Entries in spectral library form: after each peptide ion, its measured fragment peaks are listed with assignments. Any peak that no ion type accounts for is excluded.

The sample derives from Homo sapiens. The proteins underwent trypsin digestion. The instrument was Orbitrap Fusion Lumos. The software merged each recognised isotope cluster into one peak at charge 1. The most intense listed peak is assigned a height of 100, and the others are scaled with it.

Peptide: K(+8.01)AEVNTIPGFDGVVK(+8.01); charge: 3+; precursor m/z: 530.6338
[120.081,1%] "Imm-F", [137.117,1%] "y1-H2O+", [155.127,1%] "y1+", [187.144,3%] "internal-TI-CO", [215.139,2%] "internal-TI"
[326.183,2%] "b6++", [410.287,3%] "y4+", [417.178,2%] "internal-PGFD", [436.266,1%] "b4+", [474.197,1%] "internal-PGFDG"
[525.312,1%] "y5+", [550.309,4%] "b5+", [573.268,6%] "internal-PGFDGV", [623.360,1%] "a6+", [633.343,21%] "b6-H2O+"
[651.357,35%] "b6+", [672.384,1%] "y6+", [729.404,7%] "y7+", [746.425,3%] "b7-H2O+", [764.441,6%] "b7+"
[808.443,2%] "y8-H2O+", [826.456,100%] "y8+"
Confidence: very strong

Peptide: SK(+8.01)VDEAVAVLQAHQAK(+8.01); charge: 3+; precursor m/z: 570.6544
[137.117,40%] "y1-H2O+", [155.127,18%] "y1+", [224.149,17%] "b2+", [316.114,10%] "internal-DEA", [323.218,8%] "b3+"
[415.184,12%] "internal-VDEA", [491.283,14%] "y4+", [562.320,29%] "y5+", [567.282,9%] "b5+", [638.325,17%] "b6+"
[673.353,14%] "y6-NH3+", [690.378,43%] "y6+", [737.392,20%] "b7+", [803.462,69%] "y7+", [808.425,64%] "b8+"
[902.531,22%] "y8+", [907.498,34%] "b9+", [973.568,40%] "y9+", [1387.744,29%] "y13+", [1484.785,43%] "b14+"
[1486.812,62%] "y14+", [1709.954,100%] "parent+"
Confidence: very strong

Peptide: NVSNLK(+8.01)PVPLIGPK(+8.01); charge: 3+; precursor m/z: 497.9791
[137.117,22%] "y1-H2O+", [155.127,4%] "y1+", [169.134,3%] "internal-PV-CO", [186.124,42%] "a2+", [197.129,8%] "internal-PV"
[202.083,11%] "internal-SN", [214.119,8%] "b2+", [250.201,6%] "internal-LK(+8.01)", [309.202,8%] "y3+", [315.167,8%] "internal-SNL"
[422.286,6%] "y4+", [451.278,5%] "internal-SNLK(+8.01)", [482.831,4%] "y9++", [535.370,3%] "y5+", [632.423,56%] "y6+"
[828.544,94%] "y8+", [964.652,7%] "y9+", [1191.782,5%] "y11+", [1278.814,100%] "y12+", [1377.882,13%] "y13+"
Confidence: very strong

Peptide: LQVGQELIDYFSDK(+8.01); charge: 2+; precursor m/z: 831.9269
[120.081,6%] "Imm-F", [155.127,4%] "y1+", [225.123,13%] "b2-NH3+", [242.150,72%] "b2+", [285.155,5%] "internal-QVG"
[341.218,8%] "b3+", [357.186,13%] "y3+", [504.258,12%] "y4+", [667.319,12%] "y5+", [782.346,27%] "y6+"
[822.921,5%] "parent-H2O++", [895.431,16%] "y7+", [1008.515,29%] "y8+", [1137.562,35%] "y9+", [1265.615,12%] "y10+"
[1322.636,100%] "y11+", [1421.705,94%] "y12+"
Confidence: very strong